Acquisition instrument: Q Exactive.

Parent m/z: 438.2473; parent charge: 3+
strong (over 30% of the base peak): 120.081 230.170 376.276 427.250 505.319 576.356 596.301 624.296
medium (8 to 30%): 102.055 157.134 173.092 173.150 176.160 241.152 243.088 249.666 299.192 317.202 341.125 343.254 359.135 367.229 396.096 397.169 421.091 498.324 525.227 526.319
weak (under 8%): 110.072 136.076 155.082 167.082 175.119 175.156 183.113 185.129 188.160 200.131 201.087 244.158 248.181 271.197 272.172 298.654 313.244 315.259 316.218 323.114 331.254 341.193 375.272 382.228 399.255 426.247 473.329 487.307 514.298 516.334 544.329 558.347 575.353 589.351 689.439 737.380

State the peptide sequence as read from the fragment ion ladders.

With m/z 438.2473 and charge 3+, the precursor has a neutral mass of 1311.720 Da.

y ladder, read from the C-terminal end, beginning with water plus a proton (19.018):
y1 376.276: +357.258 = K(+229.16)
y2 505.319: +129.043 = E
y3 576.356: +71.037 = A
y4 689.439: +113.083 = L/I
Mass difference, last y ion to MH+: 623.29 = an unread stretch

b ladder from the N-terminus, baseline proton = 1.007:
b1 397.169: +396.162 = S(+79.97) with the terminal +229.16
b2 525.227: +128.058 = Q
b3 624.296: +99.069 = V
b4 737.380: +113.084 = L/I
Last b ion to whole peptide (MH+, less water): 557.34 = an unread stretch

Match = (tmt)-S(ph)QVIAEK(tmt), mass (calc.) = 1311.721 Da. The masses do not tell L from I, so that choice is not read from the ladders.

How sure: 99%
Annotated peaks: 376.276 (y1), 505.319 (y2), 576.356 (y3), 689.439 (y4), 397.169 (b1), 525.227 (b2), 624.296 (b3), 737.380 (b4), 487.307 (y2-18), 244.158 (y2-18(2+)), 558.347 (y3-18), 427.250 (b2-98), 526.319 (b3-98), 596.301 (a3), 157.134 (int. IA-28), 173.092 (int. AE-28), 185.129 (int. IA), 201.087 (int. AE), 102.055 (E immonium), 230.170 (tag ion)